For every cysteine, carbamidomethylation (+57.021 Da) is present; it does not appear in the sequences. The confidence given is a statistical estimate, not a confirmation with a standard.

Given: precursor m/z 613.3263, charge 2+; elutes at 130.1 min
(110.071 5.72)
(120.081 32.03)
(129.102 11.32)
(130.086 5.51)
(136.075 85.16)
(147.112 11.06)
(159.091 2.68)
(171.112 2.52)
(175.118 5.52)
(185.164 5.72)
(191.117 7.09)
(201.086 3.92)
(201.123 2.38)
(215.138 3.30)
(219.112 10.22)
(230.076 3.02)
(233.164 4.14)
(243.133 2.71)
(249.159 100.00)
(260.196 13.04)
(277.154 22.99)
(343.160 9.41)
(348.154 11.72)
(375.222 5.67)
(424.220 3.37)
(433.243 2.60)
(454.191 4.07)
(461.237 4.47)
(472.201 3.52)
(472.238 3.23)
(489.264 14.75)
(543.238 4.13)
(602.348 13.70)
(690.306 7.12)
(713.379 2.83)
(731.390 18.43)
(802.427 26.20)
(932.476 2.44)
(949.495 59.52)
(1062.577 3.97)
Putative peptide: YIFAEINDLK
Assignment confidence: 55%
Lower-ranked matches: YLFAEINDLK 45%
Ion assignments (first sequence): a2 at 249.159, imm Y at 136.075, y8 at 949.495, imm F at 120.081, y7 at 802.427, b2 at 277.154, y6 at 731.390, y4 at 489.264, y5 at 602.348, y2 at 260.196, internal FAE at 348.154, y1-H2O at 129.102, y1 at 147.112, internal FA at 219.112, internal IND at 343.160, internal FA-CO at 191.117, y3 at 375.222, y1-NH3 at 130.086, internal IFAE at 461.237, y9 at 1062.577, internal AE at 201.086, internal EIND at 472.201, b3 at 424.220, internal EI-CO at 215.138, y4-NH3 at 472.238, internal ND at 230.076, y6-H2O at 713.379, internal EI at 243.133, y8-NH3 at 932.476

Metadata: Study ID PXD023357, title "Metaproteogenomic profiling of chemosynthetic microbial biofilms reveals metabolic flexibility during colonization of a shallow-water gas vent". For digestion, trypsin was used.